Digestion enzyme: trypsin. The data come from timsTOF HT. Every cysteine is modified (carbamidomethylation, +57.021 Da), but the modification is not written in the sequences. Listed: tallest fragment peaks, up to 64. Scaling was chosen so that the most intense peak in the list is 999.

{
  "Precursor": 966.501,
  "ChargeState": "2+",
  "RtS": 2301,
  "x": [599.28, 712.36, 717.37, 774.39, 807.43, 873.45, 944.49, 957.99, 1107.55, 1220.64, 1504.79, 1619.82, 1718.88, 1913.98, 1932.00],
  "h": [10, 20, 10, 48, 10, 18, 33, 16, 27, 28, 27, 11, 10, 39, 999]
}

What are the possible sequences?
VNVDNGILYAVGGDKNGAR
Certainty: 99%

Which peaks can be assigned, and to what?
* 717.37 = y7
* 774.39 = y8
* 873.45 = y9
* 944.49 = y10
* 1107.55 = y11
* 1220.64 = y12
* 1504.79 = y15
* 1619.82 = y16
* 1718.88 = y17
* 599.28 = b6
* 712.36 = b7
* 957.99 = prec-17^2+
* 1932.00 = prec

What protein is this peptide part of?
Uncharacterized protein (D1631_05000, A0A3M7TE44), residues 479 to 497 (other genes whose proteins hold it: 1).

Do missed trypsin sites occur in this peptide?
Yes, 1: after K15.

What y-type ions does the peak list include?
y7, y8, y9, y10, y11, y12, y15, y16 and y17.

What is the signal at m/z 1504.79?
Identity of m/z 1504.79: y15 - the last 15 residues (NGILYAVGGDKNGAR), charge 1+.